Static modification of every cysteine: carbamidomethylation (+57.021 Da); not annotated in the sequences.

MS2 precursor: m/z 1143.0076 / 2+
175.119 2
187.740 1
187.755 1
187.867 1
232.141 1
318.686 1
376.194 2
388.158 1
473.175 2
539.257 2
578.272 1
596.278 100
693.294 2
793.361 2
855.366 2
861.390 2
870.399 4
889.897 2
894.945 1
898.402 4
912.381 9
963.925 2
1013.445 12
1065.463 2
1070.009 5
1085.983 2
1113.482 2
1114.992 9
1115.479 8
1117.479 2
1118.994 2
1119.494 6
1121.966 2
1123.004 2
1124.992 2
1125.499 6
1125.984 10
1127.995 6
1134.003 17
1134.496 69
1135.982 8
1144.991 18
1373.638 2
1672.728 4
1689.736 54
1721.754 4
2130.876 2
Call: GGGGNFGPGPGSNFR(+14.02)GGSDGYGSGR
Probability correct: 0.90
Elemental formula: C95H137N33O34 | Theoretical neutral mass: 2284.0006 Da | Matched intensity: 70% | Cleavages seen: 9 of 24 | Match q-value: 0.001 | From protein: Heterogeneous nuclear ribonucleoproteins A2/B1 (HNRNPA2B1, P22626) | Protein positions: 214-238 | Taxon: Homo sapiens | Neutral mass: 2284.001 Da
Labelled peaks:
y1 175.119
y2 232.141
y4 376.194
b6-17 473.175
y5 539.257
y6-18 578.272
y6 596.278
y7-18 693.294
b11 855.366
y18-17^2 861.390
y19-17^2 889.897
y19^2 898.402
y10 912.381
y11-17 1065.463
y23^2 1085.983
precursor-18^2 1134.003
precursor-17^2 1134.496
b15 1373.638
b19 1689.736
y18-17 1721.754

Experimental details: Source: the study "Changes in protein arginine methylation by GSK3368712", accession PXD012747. Taxonomy: Homo sapiens. Peptides were produced with trypsin as the protease. MS/MS fragmentation: HCD.